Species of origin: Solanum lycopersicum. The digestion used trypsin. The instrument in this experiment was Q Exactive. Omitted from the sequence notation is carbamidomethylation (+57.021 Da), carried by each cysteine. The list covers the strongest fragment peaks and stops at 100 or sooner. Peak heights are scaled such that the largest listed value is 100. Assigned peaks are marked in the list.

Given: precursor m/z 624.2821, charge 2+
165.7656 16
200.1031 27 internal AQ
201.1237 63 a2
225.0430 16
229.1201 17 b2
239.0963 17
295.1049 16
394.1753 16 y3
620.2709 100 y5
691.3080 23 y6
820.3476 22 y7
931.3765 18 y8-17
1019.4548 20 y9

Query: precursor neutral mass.
1246.550 Da, the result of (m/z minus 1.00728) times 2.

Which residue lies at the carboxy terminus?
The residue is lysine (K).

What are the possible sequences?
EVAQEAPESCK - confident, 99%

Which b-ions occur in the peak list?
b2.

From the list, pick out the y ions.
y3, y5, y6, y7 and y9.

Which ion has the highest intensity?
The ion at m/z 620.2709 is y5, corresponding to the last 5 residues (PESCK), charge 1+.

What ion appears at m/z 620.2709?
Identity of m/z 620.2709: y5 - the last 5 residues (PESCK), charge 1+.